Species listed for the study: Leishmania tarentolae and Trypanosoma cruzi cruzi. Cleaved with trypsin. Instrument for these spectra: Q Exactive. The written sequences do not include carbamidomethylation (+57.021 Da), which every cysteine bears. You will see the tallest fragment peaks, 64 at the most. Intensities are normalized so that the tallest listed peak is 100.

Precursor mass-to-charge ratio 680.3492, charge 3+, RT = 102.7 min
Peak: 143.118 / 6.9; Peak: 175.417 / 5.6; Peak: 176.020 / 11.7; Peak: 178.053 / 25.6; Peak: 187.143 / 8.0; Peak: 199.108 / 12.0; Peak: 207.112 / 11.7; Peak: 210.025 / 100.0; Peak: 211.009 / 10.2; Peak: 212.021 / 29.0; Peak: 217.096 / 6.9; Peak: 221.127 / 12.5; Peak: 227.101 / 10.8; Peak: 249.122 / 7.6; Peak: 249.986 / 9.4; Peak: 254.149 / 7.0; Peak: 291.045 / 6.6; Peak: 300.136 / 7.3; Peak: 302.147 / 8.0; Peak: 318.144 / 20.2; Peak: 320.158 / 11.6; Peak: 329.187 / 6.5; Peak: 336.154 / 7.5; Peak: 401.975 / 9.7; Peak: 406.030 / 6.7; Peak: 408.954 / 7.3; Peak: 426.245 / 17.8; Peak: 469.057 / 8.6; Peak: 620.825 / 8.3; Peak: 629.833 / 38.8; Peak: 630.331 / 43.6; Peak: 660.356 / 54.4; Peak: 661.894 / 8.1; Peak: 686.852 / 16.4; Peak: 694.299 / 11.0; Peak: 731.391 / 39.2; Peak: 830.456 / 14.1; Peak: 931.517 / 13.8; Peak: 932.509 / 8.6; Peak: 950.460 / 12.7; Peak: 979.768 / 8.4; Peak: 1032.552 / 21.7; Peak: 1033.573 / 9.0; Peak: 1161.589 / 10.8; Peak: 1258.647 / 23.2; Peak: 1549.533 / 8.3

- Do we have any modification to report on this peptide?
  Negative.

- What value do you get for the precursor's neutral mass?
  The value is 2038.026 Da, the product of (m/z − 1.00728) and 3.

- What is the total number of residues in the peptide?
  Peptide length = 19 residues.

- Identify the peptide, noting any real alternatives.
  FSTFALNPETTVAPHGPPR (firm, 99%)

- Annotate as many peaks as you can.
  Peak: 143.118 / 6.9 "?"; Peak: 175.417 / 5.6 "?"; Peak: 176.020 / 11.7 "?"; Peak: 178.053 / 25.6 "?"; Peak: 187.143 / 8.0 "?"; Peak: 199.108 / 12.0 "internal PE-CO"; Peak: 207.112 / 11.7 "a(2)+"; Peak: 210.025 / 100.0 "?"; Peak: 211.009 / 10.2 "?"; Peak: 212.021 / 29.0 "?"; Peak: 217.096 / 6.9 "b(2)-H2O+"; Peak: 221.127 / 12.5 "internal TF-CO"; Peak: 227.101 / 10.8 "internal PE"; Peak: 249.122 / 7.6 "internal TF"; Peak: 249.986 / 9.4 "?"; Peak: 254.149 / 7.0 "?"; Peak: 291.045 / 6.6 "?"; Peak: 300.136 / 7.3 "?"; Peak: 302.147 / 8.0 "internal TFA-H2O"; Peak: 318.144 / 20.2 "b(3)-H2O+"; Peak: 320.158 / 11.6 "internal TFA"; Peak: 329.187 / 6.5 "?"; Peak: 336.154 / 7.5 "b(3)+"; Peak: 401.975 / 9.7 "?"; Peak: 406.030 / 6.7 "?"; Peak: 408.954 / 7.3 "?"; Peak: 426.245 / 17.8 "y(4)+"; Peak: 469.057 / 8.6 "?"; Peak: 620.825 / 8.3 "y(12)-H2O++"; Peak: 629.833 / 38.8 "y(12)++"; Peak: 630.331 / 43.6 "y(12)++ 13C"; Peak: 660.356 / 54.4 "y(6)+"; Peak: 661.894 / 8.1 "?"; Peak: 686.852 / 16.4 "y(13)++"; Peak: 694.299 / 11.0 "?"; Peak: 731.391 / 39.2 "y(7)+"; Peak: 830.456 / 14.1 "y(8)+"; Peak: 931.517 / 13.8 "y(9)+"; Peak: 932.509 / 8.6 "?"; Peak: 950.460 / 12.7 "?"; Peak: 979.768 / 8.4 "?"; Peak: 1032.552 / 21.7 "y(10)+"; Peak: 1033.573 / 9.0 "?"; Peak: 1161.589 / 10.8 "y(11)+"; Peak: 1258.647 / 23.2 "y(12)+"; Peak: 1549.533 / 8.3 "?"

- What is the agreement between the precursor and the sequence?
  m/z (calc) = 680.3497; error = -0.7 ppm.

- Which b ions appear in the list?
  b3.

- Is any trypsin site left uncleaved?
  No missed cleavages.